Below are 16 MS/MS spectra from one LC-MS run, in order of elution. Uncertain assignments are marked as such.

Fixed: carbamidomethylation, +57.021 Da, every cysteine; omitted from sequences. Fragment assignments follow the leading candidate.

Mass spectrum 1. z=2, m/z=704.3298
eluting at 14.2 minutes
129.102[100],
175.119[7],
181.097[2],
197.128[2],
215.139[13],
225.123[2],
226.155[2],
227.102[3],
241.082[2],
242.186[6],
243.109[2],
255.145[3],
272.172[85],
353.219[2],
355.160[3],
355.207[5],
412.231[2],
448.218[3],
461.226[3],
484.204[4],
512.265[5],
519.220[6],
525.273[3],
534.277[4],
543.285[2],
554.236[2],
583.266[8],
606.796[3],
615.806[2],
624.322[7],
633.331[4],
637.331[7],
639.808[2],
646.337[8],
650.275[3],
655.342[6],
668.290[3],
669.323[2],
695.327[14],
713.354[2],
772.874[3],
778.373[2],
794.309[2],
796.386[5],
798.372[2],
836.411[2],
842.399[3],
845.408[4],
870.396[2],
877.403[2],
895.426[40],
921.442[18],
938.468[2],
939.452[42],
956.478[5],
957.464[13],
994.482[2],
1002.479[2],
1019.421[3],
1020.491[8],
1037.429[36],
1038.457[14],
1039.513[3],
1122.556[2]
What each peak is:
y2: 272.172
y8-H3PO4: 939.452
y8: 1037.429
precursor-H2O^2: 695.327
a2: 215.139
y9^2: 583.266
y1: 175.119
precursor-H3PO4^2: 655.342
internal LK: 242.186
y8^2: 519.220
y3-H3PO4: 355.207
y9-H3PO4^2: 534.277
internal PEQE: 484.204
y7-H3PO4: 842.399
internal PE: 227.102
y8-H2O: 1019.421
internal PEQ: 355.160
y2-NH3: 255.145
y6-NH3: 794.309
y6-H3PO4: 713.354
b2-H2O: 225.123
b7-H2O: 836.411
internal KP: 226.155
b3-H2O: 353.219
y4: 554.236
y10^2: 639.808
Call: ELKPEQETT(ph)PR
Conf.: 0.95
Chemical formula: C56H95N16O24P | Calculated monoisotopic mass: 1406.6443 Da

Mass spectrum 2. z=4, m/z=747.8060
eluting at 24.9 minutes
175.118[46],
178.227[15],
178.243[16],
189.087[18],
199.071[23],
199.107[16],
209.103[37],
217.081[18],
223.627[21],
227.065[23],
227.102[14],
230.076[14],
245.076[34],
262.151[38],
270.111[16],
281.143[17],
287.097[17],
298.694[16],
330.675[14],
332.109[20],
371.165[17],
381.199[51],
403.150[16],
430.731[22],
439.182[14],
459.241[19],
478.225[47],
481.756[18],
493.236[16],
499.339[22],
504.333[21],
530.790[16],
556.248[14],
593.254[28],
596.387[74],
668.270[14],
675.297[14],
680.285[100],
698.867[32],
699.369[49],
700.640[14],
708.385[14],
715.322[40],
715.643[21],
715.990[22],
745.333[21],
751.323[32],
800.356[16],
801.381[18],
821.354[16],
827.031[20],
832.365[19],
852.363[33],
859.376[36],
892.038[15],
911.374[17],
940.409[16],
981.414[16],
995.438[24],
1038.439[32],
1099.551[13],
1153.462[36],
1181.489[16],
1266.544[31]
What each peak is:
y6: 680.285
y4: 478.225
y1: 175.118
y2: 262.151
y11: 1153.462
b2: 245.076
y8: 852.363
y7: 751.323
y10: 1038.439
y12: 1266.544
y5: 593.254
b2-H2O: 227.065
internal DSE: 332.109
a2: 217.081
y18-H3PO4^2: 940.409
y9: 981.414
internal PPED: 439.182
Call: EDAPPEDKESES(ph)EAKLDGETASDSESR
Conf.: 0.75
Not ruled out: EDAPPEDKES(ph)ESEAKLDGETASDSESR (0.25)

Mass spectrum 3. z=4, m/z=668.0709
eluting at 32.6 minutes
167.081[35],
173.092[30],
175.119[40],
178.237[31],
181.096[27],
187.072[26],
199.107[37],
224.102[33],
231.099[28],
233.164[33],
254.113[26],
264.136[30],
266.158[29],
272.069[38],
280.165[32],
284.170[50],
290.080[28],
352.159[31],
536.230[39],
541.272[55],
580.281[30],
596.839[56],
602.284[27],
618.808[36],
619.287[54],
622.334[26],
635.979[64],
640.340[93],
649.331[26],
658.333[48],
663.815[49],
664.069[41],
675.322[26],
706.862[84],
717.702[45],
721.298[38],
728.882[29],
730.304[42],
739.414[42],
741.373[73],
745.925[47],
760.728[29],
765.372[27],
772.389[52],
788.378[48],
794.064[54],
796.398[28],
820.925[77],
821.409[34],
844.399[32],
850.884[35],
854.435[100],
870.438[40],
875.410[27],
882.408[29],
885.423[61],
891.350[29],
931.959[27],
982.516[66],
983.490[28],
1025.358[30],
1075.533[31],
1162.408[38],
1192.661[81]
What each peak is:
y7: 854.435
y5: 640.340
y10: 1192.661
y8: 982.516
y10^2: 596.839
y4: 541.272
y21^3: 794.064
y2: 284.170
precursor-NH3^4: 663.815
b13-H2O^2: 730.304
y6: 739.414
precursor-NH3^4 iso1: 664.069
b2-H2O: 272.069
b10-H2O: 1162.408
y19^2: 1075.533
b9-H2O: 1025.358
y2-H2O: 266.158
b2: 290.080
y4^3: 181.096
y5-H2O: 622.334
Call: ECTEGEHAEHPTVPLKDVVEQHK
Conf.: 0.90
Chemical formula: C113H177N33O40S | Calculated monoisotopic mass: 2668.2551 Da

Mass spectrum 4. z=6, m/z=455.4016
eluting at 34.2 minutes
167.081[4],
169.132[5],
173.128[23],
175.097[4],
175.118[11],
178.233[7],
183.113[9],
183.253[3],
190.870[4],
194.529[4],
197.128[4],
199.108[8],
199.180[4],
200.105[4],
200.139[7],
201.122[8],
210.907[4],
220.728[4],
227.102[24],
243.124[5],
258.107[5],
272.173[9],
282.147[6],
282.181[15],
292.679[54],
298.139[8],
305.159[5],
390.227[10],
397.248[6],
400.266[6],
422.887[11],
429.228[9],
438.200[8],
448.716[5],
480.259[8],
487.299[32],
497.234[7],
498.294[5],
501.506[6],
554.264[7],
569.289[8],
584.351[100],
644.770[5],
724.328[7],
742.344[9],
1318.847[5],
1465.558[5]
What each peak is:
y5: 584.351
y5^2: 292.679
y4: 487.299
internal PE: 227.102
a2: 173.128
b3-H2O: 282.181
y1: 175.118
y2: 272.173
b2-H2O: 183.113
internal PEA: 298.139
internal PT: 199.108
y14^3: 480.259
b2: 201.122
b16^3: 554.264
internal PEAQA: 497.234
internal AK: 200.139
b4: 397.248
y3: 400.266
internal VP-CO: 169.132
internal AQ: 200.105
internal VP: 197.128
Call: VTVPEAQAKS(ph)PTAGDKDGPTLPSKPR
Conf.: 0.65
Not ruled out: VTVPEAQAKSPTAGDKDGPT(ph)LPSKPR (0.15); VTVPEAQAKSPT(ph)AGDKDGPTLPSKPR (0.10)

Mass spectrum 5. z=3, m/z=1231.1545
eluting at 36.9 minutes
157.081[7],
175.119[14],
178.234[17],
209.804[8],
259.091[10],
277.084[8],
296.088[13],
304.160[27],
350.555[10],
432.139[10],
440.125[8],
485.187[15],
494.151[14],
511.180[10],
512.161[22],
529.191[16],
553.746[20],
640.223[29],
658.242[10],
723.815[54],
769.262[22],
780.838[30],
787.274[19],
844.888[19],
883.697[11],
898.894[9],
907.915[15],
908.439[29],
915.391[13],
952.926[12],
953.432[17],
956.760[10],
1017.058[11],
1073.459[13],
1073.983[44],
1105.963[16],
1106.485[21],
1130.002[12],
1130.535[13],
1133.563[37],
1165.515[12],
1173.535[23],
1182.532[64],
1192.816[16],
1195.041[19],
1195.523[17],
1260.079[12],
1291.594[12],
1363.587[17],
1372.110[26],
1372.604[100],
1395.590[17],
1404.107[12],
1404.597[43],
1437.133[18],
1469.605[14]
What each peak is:
y11^2: 723.815
y12^2: 780.838
y2: 304.160
y23-CH4SO^2: 1372.110
y8: 1106.485
y8^2: 553.746
y13^2: 844.888
b7-H3PO4: 787.274
y15^2 iso1: 953.432
y23-NH3^2: 1395.590
internal EPEE: 485.187
y1: 175.119
y15^2: 952.926
y23^2: 1404.107
b6-H3PO4: 658.242
Call: ESES(ph)DQEPEEEIGM(ox)TSEKNPQDEQERMEER
Conf.: 0.50
Not ruled out: ES(ph)ESDQEPEEEIGM(ox)TSEKNPQDEQERMEER (0.40)

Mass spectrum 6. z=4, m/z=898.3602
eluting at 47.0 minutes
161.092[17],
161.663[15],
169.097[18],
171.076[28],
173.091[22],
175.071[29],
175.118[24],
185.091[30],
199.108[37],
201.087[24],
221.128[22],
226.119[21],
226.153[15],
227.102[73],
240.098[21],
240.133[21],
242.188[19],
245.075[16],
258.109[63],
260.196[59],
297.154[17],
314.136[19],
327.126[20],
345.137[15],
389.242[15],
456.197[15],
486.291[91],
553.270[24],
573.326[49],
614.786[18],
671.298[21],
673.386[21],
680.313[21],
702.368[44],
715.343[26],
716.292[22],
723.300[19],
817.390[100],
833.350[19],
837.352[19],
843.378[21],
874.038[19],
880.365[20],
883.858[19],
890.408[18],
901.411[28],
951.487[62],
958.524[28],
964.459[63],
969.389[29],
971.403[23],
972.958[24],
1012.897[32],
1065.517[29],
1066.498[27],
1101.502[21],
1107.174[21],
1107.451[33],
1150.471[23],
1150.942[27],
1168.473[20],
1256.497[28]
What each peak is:
y7: 817.390
y4: 486.291
y8: 964.459
b3-H2O: 258.109
y2: 260.196
y5: 573.326
y6: 702.368
y9: 1065.517
b2: 175.071
y29^3: 1168.473
y2-H2O: 242.188
internal ESP: 314.136
b4-H2O: 345.137
y3: 389.242
Call: SSTSFDDDAGRRHS(ph)WHDEDDETFDESPELK
Conf.: 0.35
Not ruled out: SST(ph)SFDDDAGRRHSWHDEDDETFDESPELK (0.20); SSTS(ph)FDDDAGRRHSWHDEDDETFDESPELK (0.15); S(ph)STSFDDDAGRRHSWHDEDDETFDESPELK (0.10)

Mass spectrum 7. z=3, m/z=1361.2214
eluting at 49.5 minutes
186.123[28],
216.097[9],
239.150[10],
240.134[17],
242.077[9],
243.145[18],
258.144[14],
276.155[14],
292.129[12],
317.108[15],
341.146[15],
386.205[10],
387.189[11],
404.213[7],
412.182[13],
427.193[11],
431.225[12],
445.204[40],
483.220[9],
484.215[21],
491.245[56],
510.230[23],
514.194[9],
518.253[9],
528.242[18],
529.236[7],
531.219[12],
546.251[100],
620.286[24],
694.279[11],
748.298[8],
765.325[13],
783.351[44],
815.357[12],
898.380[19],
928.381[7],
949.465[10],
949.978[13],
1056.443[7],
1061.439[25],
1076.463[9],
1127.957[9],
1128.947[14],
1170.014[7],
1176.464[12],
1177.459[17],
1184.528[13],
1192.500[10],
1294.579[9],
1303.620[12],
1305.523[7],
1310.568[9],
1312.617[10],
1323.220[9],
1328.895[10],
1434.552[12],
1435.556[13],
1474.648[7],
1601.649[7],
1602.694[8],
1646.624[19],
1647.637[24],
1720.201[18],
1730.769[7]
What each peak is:
b6: 546.251
y4: 491.245
y6: 783.351
b5: 445.204
internal GK: 186.123
y8: 1061.439
y5: 620.286
y13 iso1: 1647.637
y7: 898.380
y13: 1646.624
b6-H2O: 528.242
internal GGK: 243.145
b4: 317.108
internal PEN: 341.146
y2-H2O: 258.144
y2: 276.155
y11 iso1: 1435.556
internal PENA: 412.182
y11: 1434.552
b9: 815.357
internal YQ: 292.129
y8^2: 531.219
y9: 1176.464
y3-NH3: 387.189
b5-H2O: 427.193
internal PGDFNY: 694.279
y3-H2O: 386.205
internal PENAA: 483.220
b13: 1310.568
a6: 518.253
internal SQ: 216.097
b3-H2O: 242.077
y20-H3PO4^2: 1127.957
b11: 1076.463
y10: 1305.523
y3: 404.213
Call: DSGGKTPGDFNYAYQKPENAAGS(ph)PDEEDYDYESQEK
Conf.: 0.98
Chemical formula: C171H242N43O72P | Calculated monoisotopic mass: 4080.6335 Da

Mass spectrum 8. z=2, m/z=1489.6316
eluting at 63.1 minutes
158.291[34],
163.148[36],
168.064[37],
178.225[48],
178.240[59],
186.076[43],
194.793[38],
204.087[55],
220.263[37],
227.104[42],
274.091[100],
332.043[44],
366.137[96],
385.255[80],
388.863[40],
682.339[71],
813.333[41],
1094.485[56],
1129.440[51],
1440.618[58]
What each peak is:
b3: 366.137
y3: 385.255
precursor-H3PO4^2: 1440.618
y22-H3PO4^2: 1094.485
y10: 1129.440
y6: 813.333
Call: YSDVEVPASVTGHSFASDGDSGTCS(ph)PLR
Conf.: 0.40
Not ruled out: YSDVEVPASVTGHSFASDGDS(ph)GTCSPLR (0.15)

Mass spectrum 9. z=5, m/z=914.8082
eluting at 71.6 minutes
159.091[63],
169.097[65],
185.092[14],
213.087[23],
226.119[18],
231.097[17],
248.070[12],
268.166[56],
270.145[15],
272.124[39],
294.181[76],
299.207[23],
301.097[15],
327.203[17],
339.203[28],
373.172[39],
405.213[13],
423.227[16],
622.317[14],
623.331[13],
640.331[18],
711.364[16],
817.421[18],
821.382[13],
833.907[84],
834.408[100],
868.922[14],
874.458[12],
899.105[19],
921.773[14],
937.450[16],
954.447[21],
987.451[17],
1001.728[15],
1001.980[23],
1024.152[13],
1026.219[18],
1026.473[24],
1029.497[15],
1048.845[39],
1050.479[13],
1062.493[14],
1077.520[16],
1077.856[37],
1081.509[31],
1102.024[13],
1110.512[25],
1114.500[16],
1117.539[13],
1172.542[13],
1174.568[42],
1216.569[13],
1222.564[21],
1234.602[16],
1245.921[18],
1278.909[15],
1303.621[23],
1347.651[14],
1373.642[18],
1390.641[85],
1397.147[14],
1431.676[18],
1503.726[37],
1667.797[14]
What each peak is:
y14^2 iso1: 834.408
y14^2: 833.907
y2: 294.181
imm(W): 159.091
internal PAV: 268.166
y20^2: 1174.568
b3: 272.124
b4: 373.172
internal PAVA: 339.203
b7: 640.331
y16-NH3^2: 937.450
y21-NH3^2: 1234.602
b8: 711.364
y3: 423.227
internal TPA: 270.145
y23-NH3^2: 1347.651
b7-H2O: 622.317
y15-NH3^2: 868.922
y3-H2O: 405.213
y5: 623.331
y19-NH3^2: 1102.024
Call: AAETPAVASCWS(ph)GPQVS(ph)PEHKELSHSPPRENSFESSLEFK
Conf.: 0.25
Not ruled out: AAETPAVASCWSGPQVS(ph)PEHKELSHS(ph)PPRENSFESSLEFK (0.25); AAETPAVAS(ph)CWSGPQVS(ph)PEHKELSHSPPRENSFESSLEFK (0.10); AAETPAVASCWSGPQVS(ph)PEHKELS(ph)HSPPRENSFESSLEFK (0.10)
Looks chimeric with: GVGIISEGNETVEDIAAR, 2+, precursor 915.47. Ions: b4 327.203, y8 874.458, y13 1390.641, y14 1503.726

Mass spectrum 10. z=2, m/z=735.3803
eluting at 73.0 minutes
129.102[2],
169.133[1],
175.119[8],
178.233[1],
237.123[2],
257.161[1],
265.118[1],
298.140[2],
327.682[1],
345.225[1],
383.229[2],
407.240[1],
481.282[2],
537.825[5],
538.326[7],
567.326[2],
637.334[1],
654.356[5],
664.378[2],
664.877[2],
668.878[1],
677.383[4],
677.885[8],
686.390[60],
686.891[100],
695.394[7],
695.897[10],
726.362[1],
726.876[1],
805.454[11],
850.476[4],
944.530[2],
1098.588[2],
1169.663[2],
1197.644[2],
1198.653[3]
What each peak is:
precursor-H3PO4^2: 686.390
y7: 805.454
y1: 175.119
y9^2 iso1: 538.326
y9^2: 537.825
b5-H3PO4: 567.326
y8^2: 481.282
b6-H3PO4: 664.378
b10-H3PO4: 1098.588
y8-NH3: 944.530
b3-H3PO4: 298.140
y2-NH3: 257.161
y3: 345.225
Call: (ac)-TAT(ph)LRPYLSAVR
Conf.: 0.50
Not ruled out: (ac)-T(ph)ATLRPYLSAVR (0.45)

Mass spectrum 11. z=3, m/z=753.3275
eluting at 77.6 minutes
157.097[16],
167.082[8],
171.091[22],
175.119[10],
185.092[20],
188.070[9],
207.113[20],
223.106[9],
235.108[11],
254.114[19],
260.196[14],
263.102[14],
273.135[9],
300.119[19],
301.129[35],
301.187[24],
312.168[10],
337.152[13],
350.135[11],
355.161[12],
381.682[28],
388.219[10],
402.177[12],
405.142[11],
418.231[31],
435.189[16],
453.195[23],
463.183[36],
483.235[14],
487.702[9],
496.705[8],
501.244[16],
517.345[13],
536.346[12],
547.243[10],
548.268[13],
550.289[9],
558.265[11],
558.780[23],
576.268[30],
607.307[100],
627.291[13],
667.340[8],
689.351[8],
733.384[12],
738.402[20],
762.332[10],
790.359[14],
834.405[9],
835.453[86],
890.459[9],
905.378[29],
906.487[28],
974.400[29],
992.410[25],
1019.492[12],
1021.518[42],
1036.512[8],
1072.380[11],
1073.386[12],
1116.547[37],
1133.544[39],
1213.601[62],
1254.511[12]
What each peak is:
y7: 835.453
y9: 1021.518
internal PSDY: 463.183
b2: 301.129
y7^2: 418.231
internal PSDYI: 576.268
b8-H3PO4: 905.378
y8: 906.487
b9-H3PO4: 992.410
b8-H3PO4^2: 453.195
y6: 738.402
internal PSD: 300.119
b4: 501.244
y2: 260.196
b4-H2O: 483.235
b6-H3PO4: 627.291
b9-H2O iso1: 1073.386
b11-H3PO4: 1254.511
b3: 402.177
y4: 536.346
b9-H2O: 1072.380
b5: 558.265
internal DSF: 350.135
a2: 273.135
b9-H3PO4^2: 496.705
internal PSDYII: 689.351
Call: HYTVGS(ph)YDSFDAPSDYIIK
Conf.: 0.98
Chemical formula: C100H141N22O36P | Calculated monoisotopic mass: 2256.9616 Da

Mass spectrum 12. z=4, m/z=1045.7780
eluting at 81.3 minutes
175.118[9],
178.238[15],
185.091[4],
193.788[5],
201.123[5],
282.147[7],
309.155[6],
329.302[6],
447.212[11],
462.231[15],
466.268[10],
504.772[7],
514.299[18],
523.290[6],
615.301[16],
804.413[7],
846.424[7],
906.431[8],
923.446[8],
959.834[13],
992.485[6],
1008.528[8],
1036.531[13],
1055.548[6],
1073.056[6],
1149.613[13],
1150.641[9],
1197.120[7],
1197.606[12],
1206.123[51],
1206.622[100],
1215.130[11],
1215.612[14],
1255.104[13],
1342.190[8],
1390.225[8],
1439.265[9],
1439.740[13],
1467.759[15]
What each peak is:
b13: 1206.622
y21-H3PO4^2: 1206.123
y4: 514.299
b6: 615.301
b10^2: 462.231
b11: 1036.531
b12: 1149.613
y21^2: 1255.104
b4: 447.212
internal PPSAI: 466.268
y1: 175.118
y17-H3PO4^2: 1008.528
b10: 923.446
y25-H3PO4^2: 1390.225
internal PSAIPG: 523.290
internal PGPG: 309.155
internal PS: 185.091
Call: ATHHPAPGPGLLGPPSAIPGLQNQQLLGERVEEHS(ph)PLER
Conf.: 0.90
Chemical formula: C180H288N55O58P | Calculated monoisotopic mass: 4179.1015 Da

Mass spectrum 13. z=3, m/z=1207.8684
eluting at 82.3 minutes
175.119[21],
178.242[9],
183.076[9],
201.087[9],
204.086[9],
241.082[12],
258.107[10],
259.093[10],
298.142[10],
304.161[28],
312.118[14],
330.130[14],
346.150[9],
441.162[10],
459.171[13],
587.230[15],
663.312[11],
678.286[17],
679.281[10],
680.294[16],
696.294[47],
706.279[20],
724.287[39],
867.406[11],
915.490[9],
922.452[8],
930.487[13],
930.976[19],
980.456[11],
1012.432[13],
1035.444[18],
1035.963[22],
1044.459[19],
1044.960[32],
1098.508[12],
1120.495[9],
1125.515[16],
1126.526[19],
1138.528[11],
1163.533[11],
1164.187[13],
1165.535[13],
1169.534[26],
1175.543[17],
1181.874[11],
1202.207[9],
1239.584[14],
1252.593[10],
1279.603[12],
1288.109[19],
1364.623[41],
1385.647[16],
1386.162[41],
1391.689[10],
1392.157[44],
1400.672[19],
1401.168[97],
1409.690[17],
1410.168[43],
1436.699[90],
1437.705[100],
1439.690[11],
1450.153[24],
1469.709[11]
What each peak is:
y12 iso1: 1437.705
y12: 1436.699
a6: 696.294
b6: 724.287
b18-H3PO4^2 iso1: 1044.960
y2: 304.161
y1: 175.119
b6-H2O: 706.279
y24-H3PO4^2: 1400.672
b18-H3PO4^2: 1044.459
y9 iso1: 1126.526
y9: 1125.515
b5: 587.230
b3: 330.130
b3-H2O: 312.118
y8: 1012.432
b4: 459.171
y5: 663.312
internal PEA: 298.142
b4-H2O: 441.162
b2-H2O: 183.076
b2: 201.087
b10: 1120.495
precursor-NH3^3: 1202.207
Call: EAEEQHPEAVNWEDRPST(ph)PTILGYEVMEER
Conf.: 0.75
Not ruled out: EAEEQHPEAVNWEDRPS(ph)TPTILGYEVMEER (0.15)

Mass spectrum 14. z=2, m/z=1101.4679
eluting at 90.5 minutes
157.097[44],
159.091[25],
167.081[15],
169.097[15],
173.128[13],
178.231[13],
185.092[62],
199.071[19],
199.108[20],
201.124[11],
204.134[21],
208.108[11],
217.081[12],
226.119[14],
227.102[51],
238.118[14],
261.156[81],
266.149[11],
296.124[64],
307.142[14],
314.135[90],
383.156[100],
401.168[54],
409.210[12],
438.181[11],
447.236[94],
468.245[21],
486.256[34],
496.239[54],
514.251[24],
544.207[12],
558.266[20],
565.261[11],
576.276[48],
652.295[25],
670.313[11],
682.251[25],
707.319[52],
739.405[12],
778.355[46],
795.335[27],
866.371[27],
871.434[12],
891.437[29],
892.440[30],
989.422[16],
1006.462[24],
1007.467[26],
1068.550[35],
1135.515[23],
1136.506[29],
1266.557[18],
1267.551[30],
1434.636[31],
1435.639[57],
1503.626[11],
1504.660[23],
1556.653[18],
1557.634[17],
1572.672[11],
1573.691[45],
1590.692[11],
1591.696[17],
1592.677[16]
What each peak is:
b4-H2O: 383.156
y4: 447.236
b3: 314.135
y3: 261.156
b3-H2O: 296.124
b2: 185.092
b5-H2O: 496.239
b4: 401.168
y6: 707.319
internal PE: 227.102
y5: 576.276
y7: 778.355
a2: 157.097
a5: 486.256
y13: 1434.636
y8 iso1: 892.440
y8: 891.437
y9 iso1: 1007.467
imm(W): 159.091
b5: 514.251
y9: 1006.462
y10: 1135.515
y2: 204.134
y5-H2O: 558.266
internal PE-CO: 199.108
internal ES-H2O: 199.071
y11: 1266.557
y15-H3PO4 iso1: 1591.696
internal PA: 169.097
b2-H2O: 167.081
internal SL-CO: 173.128
internal PAMED: 544.207
internal ES: 217.081
internal SL: 201.124
y15-H3PO4: 1590.692
Call: SPESLSS(ph)PAMEDLAMEWGGK
Conf.: 0.60
Not ruled out: SPESLS(ph)SPAMEDLAMEWGGK (0.30)

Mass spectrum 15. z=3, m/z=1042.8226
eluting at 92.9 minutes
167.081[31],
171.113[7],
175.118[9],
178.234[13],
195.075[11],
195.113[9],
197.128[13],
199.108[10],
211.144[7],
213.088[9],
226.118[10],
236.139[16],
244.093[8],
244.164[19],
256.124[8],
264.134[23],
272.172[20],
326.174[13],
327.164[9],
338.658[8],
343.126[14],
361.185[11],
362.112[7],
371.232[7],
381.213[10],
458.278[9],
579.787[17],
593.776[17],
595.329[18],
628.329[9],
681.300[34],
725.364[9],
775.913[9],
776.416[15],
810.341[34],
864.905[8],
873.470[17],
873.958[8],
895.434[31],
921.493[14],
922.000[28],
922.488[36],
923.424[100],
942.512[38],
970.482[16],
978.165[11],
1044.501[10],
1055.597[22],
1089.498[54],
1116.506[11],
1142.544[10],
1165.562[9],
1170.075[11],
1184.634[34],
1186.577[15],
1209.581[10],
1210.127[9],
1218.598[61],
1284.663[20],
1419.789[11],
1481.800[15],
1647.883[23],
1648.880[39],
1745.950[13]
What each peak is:
b7: 923.424
b9-H3PO4: 1089.498
y15-H3PO4 iso1: 1648.880
y8: 942.512
b5: 681.300
y10: 1184.634
b6: 810.341
a7: 895.434
y17-H3PO4^2 iso1: 922.000
y15-H3PO4: 1647.883
y9: 1055.597
y2: 272.172
y5: 595.329
b10-H3PO4^2: 593.776
y17^2: 970.482
y14-H3PO4^2 iso1: 776.416
y13: 1481.800
y17-H3PO4^2: 921.493
internal VP: 197.128
internal PT: 199.108
y14-H3PO4^2: 775.913
y1: 175.118
internal PP: 195.113
y4: 458.278
y15-NH3^2: 864.905
internal PS(ph)P: 362.112
internal LP: 211.144
internal PT-CO: 171.113
Call: FRDFDELPS(ph)PPPS(ph)PTVEISFLHSVPR
Conf.: 0.98
Chemical formula: C137H206N34O46P2 | Calculated monoisotopic mass: 3125.4301 Da

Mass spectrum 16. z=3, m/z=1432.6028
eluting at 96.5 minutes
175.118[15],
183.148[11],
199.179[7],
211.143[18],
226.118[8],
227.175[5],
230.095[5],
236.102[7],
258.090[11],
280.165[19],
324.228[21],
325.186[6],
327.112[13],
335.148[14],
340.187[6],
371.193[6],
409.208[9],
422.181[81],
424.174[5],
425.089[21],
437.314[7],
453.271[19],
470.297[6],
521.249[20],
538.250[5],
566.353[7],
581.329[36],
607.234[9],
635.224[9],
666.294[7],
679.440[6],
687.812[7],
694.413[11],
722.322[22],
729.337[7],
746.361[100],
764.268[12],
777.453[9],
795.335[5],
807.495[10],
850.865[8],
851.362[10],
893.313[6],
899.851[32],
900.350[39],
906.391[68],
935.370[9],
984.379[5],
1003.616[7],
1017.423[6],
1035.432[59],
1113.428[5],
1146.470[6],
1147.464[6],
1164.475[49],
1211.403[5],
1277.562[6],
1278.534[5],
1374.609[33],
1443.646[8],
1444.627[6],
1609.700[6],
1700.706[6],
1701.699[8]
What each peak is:
y6: 746.361
y3: 422.181
y7: 906.391
y8: 1035.432
y9: 1164.475
y14^2 iso1: 900.350
internal PLLEQ: 581.329
y11: 1374.609
y14^2: 899.851
y12-H3PO4^2: 722.322
internal PCS(ph): 425.089
b3: 324.228
y4: 521.249
internal PLLE: 453.271
internal IP: 211.143
y1: 175.118
y2: 335.148
internal PCS(ph)PLE: 764.268
internal IP-CO: 183.148
internal PC: 258.090
y14-H3PO4^2 iso1: 851.362
b7: 807.495
internal PCS(ph)PL: 635.224
y15^2: 935.370
y14-H3PO4 iso1: 1701.699
internal QP: 226.118
y14-H3PO4^2: 850.865
y12-H3PO4: 1443.646
b4: 437.314
b9: 1003.616
a2: 199.179
y6-NH3: 729.337
y11^2: 687.812
b6: 679.440
internal LEQ: 371.193
y10: 1277.562
y8-H2O: 1017.423
y9-H2O iso1: 1147.464
y14-H3PO4: 1700.706
y9-H2O: 1146.470
internal QPV: 325.186
internal PLE: 340.187
b2: 227.175
internal PC-CO: 230.095
Call: LIPLLEQPVTEDDS(ph)EEEFFDAPCS(ph)PLEECPQVSCR
Conf.: 0.55
Not ruled out: LIPLLEQPVT(ph)EDDSEEEFFDAPCS(ph)PLEECPQVSCR (0.40)

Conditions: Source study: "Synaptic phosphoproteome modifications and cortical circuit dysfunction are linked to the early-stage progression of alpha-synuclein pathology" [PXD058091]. Source organism: Mus musculus. Experimental condition: strain: C57; material: sensorimotor cortex homogenate; treatment: alpha-synuclein preformed fibrils; time: 3 months post-injection; extract: phosphopeptide enrichment (PolyMAC). For digestion, trypsin was used. Fragmentation by HCD; spectra measured on Orbitrap Fusion Lumos.